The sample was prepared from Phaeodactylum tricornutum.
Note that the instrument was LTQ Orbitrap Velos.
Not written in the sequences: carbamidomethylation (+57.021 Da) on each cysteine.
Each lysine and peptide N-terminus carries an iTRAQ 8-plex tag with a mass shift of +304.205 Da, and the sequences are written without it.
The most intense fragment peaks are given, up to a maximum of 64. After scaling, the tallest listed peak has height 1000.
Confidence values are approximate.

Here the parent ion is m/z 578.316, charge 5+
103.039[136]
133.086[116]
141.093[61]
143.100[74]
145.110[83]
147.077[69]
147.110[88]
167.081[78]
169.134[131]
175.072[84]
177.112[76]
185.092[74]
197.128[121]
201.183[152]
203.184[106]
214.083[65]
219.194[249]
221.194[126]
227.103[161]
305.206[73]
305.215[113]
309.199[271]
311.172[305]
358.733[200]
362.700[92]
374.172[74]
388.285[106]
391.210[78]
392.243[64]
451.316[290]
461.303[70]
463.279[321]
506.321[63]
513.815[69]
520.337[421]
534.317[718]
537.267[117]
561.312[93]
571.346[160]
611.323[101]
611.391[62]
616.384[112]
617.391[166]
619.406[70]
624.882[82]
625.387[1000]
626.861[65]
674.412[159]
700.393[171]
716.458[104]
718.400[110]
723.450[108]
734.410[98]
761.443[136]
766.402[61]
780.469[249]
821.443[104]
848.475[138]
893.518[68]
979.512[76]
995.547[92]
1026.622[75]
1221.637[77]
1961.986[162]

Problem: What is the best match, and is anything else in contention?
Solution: SAAPSVKPVNPEFSSGP[+15.9949]CK [98%]

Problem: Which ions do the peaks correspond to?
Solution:
- 305.215: tag ion
- 311.172: int PVN
- 362.700: y3^2
- 374.172: int PEF
- 391.210: y4^2
- 392.243: b1
- 451.316: y1
- 463.279: b2
- 506.321: a3
- 534.317: b3
- 537.267: int PVNPE
- 616.384: b7-H2O^2
- 619.406: int SVK
- 625.387: b7^2
- 700.393: b5-H2O
- 716.458: int PSVK
- 718.400: b5
- 723.450: b9^2
- 780.469: b10^2
- 893.518: b12^2